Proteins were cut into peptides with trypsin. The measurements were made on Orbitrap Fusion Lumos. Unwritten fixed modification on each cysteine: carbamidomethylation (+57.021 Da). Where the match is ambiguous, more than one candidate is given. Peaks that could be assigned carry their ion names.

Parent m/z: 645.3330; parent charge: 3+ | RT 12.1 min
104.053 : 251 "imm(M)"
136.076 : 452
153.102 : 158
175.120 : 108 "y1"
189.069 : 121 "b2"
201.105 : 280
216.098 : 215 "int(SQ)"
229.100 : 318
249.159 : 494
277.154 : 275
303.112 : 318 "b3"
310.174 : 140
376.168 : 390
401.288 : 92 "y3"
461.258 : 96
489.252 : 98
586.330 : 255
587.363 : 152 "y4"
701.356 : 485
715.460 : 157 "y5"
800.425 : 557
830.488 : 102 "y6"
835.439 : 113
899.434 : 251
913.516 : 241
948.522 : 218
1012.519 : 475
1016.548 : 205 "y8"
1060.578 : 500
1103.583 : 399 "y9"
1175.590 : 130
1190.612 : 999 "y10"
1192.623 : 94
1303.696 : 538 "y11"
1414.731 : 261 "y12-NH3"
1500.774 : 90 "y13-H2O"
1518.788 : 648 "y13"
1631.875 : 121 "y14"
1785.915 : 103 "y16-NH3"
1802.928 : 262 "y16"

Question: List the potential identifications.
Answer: MGNLSQLSSGEDKWLLR - high